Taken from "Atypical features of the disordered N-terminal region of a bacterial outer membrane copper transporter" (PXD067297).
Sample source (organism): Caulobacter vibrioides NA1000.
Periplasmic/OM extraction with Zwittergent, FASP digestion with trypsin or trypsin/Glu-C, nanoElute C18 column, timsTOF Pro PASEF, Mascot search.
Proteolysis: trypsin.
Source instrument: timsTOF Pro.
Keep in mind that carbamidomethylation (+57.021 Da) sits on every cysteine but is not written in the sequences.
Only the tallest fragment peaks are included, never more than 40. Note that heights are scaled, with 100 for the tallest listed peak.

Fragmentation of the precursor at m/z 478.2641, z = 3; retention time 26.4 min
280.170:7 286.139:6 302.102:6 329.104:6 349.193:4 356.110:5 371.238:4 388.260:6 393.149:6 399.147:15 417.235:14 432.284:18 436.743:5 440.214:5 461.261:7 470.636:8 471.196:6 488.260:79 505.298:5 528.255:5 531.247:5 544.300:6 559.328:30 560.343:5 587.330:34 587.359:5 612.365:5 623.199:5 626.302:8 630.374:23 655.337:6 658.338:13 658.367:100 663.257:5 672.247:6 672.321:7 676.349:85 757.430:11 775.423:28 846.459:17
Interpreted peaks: {"y4": 432.28, "y6": 676.35, "y7": 775.42, "y8": 846.46, "b4": 488.26, "b5": 587.33, "b6": 658.37, "b7": 757.43, "b8(2+)": 436.74, "y5-NH3": 544.30, "y6-H2O": 658.34, "a6": 630.37, "internal AVD": 286.14}
Ranking: {"RPYAVAVDETALK": "99%"}
Modified residues: none
Monoisotopic mass: 1431.7722 Da
Explained intensity: 68%
Bonds covered: 6 of 12
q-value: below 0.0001
Protein match: ABC-type transporter, permease component (CCNA_02172, A0A0H3C964)
Taxon: Caulobacter vibrioides
Residues the ladder does not order: R1-A4, T10-K13